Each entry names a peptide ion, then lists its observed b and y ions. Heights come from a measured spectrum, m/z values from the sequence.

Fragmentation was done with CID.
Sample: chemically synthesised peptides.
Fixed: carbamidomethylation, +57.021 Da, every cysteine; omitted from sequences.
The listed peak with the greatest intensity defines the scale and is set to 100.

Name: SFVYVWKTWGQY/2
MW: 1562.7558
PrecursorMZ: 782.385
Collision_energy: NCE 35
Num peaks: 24
235.11 6 b2
310.14 3 y2
334.18 15 b3
367.16 12 y3
497.24 18 b4
534.27 2 y8^2+
553.24 14 y4
596.31 35 b5
599.31 3 b9^2+
615.80 2 y9^2+
627.82 4 b10^2+
654.29 20 y5
665.33 14 y10^2+
691.85 67 b11^2+
738.87 5 y11^2+
910.48 8 b7
968.46 100 y7
1011.53 19 b8
1067.53 33 y8
1197.61 34 b9
1230.59 23 y9
1254.63 9 b10
1329.66 3 y10
1382.69 3 b11

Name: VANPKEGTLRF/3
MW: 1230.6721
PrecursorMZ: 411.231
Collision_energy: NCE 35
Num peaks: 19
166.09 10 y1
171.11 17 b2
285.16 6 b3
320.18 3 b6^2+
322.19 2 y2
348.69 3 b7^2+
361.70 2 y6^2+
399.21 3 b8^2+
425.74 5 y7^2+
435.27 3 y3
474.27 34 y8^2+
510.30 1 b5
531.29 100 y9^2+
533.80 6 b10^2+
536.32 1 y4
566.81 39 y10^2+
593.34 3 y5
639.35 1 b6
722.38 1 y6

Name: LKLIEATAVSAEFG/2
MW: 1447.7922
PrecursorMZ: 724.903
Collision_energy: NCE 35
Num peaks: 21
223.11 10 y2
352.15 9 y3
355.27 3 b3
423.19 6 y4
470.30 2 b9^2+
510.22 40 y5
513.81 2 b10^2+
549.33 4 b11^2+
597.40 2 b5
609.29 18 y6
613.85 17 b12^2+
668.43 23 b6
680.33 18 y7
687.39 44 b13^2+
769.48 15 b7
781.37 15 y8
840.52 23 b8
939.59 100 b9
1026.62 20 b10
1097.66 28 b11
1226.70 44 b12

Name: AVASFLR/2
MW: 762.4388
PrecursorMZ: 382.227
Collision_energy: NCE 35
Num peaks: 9
171.11 31 b2
242.15 7 b3
288.20 2 y2
297.17 2 y5^2+
329.18 3 b4
346.71 2 y6^2+
435.27 6 y3
522.30 14 y4
593.34 100 y5

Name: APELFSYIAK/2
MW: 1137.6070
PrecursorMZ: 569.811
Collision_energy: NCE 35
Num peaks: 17
169.10 2 b2
218.15 3 y2
298.14 11 b3
331.23 3 y3
364.70 2 y6^2+
411.22 9 b4
494.30 7 y4
534.29 100 y9^2+
558.29 5 b5
581.33 19 y5
645.32 2 b6
728.40 49 y6
808.39 1 b7
841.48 27 y7
921.47 3 b8
970.52 26 y8
992.51 2 b9

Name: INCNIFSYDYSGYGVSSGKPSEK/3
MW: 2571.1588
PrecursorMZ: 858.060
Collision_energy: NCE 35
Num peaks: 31
388.16 4 b3
410.21 1 y8^2+
460.24 2 y4
502.21 6 b4
569.79 4 y11^2+
588.34 2 y5
598.30 11 y12^2+
615.29 8 b5
641.82 2 y13^2+
645.36 2 y6
723.35 4 y14^2+
732.39 2 y7
762.36 3 b6
780.86 9 y15^2+
819.42 4 y8
849.39 12 b7
862.39 1 y16^2+
905.91 29 y17^2+
918.49 1 y9
975.51 4 y10
979.44 100 y18^2+
1035.99 8 y19^2+
1056.97 1 b19^2+
1093.01 22 y20^2+
1105.50 1 b20^2+
1138.57 2 y11
1149.01 2 b21^2+
1173.02 53 y21^2+
1195.60 1 y12
1213.53 1 b22^2+
1230.04 3 y22^2+

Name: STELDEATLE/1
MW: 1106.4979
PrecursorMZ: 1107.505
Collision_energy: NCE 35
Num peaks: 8
546.24 3 b5
562.27 2 y5
675.28 8 b6
746.32 17 b7
790.38 3 y7
847.37 36 b8
919.43 3 y8
960.45 100 b9

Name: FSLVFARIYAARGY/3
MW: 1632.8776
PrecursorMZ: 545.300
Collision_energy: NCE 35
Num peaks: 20
235.11 8 b2
348.19 5 b3
350.67 5 y6^2+
395.20 2 y3
411.24 6 b7^2+
447.26 11 b4
466.24 6 y4
467.78 14 b8^2+
485.27 6 y8^2+
520.79 15 y9^2+
537.28 11 y5
584.83 3 b10^2+
594.33 55 b5
643.85 40 y11^2+
698.40 2 b12^2+
700.34 100 y6
743.91 24 y13^2+
813.43 3 y7
821.47 2 b7
934.55 4 b8

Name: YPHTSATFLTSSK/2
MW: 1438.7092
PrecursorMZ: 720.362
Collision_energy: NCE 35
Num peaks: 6
590.30 100 y11^2+
638.83 3 y12^2+
854.46 1 y8
941.49 6 y9
1042.54 6 y10
1179.60 2 y11

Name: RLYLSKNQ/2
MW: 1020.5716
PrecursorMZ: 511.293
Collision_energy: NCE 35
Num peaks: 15
147.08 2 y1
261.12 18 y2
270.19 4 b2
381.24 4 b6^2+
389.21 7 y3
433.26 16 b3
438.26 25 b7^2+
476.25 16 y4
546.34 37 b4
589.33 4 y5
633.37 31 b5
752.39 3 y6
761.47 100 b6
865.48 3 y7
875.51 30 b7

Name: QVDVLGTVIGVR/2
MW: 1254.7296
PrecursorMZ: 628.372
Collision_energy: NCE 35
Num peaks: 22
228.13 5 b2
274.19 3 y2
331.21 24 y3
343.16 6 b3
442.23 15 b4
444.29 26 y4
457.30 2 y9^2+
543.36 24 y5
555.31 30 b5
564.34 2 y11^2+
612.34 7 b6
644.41 13 y6
701.43 100 y7
713.38 2 b7
812.45 6 b8
814.51 66 y8
913.58 7 y9
925.54 10 b9
982.56 2 b10
1028.61 28 y10
1081.63 14 b11
1127.68 2 y11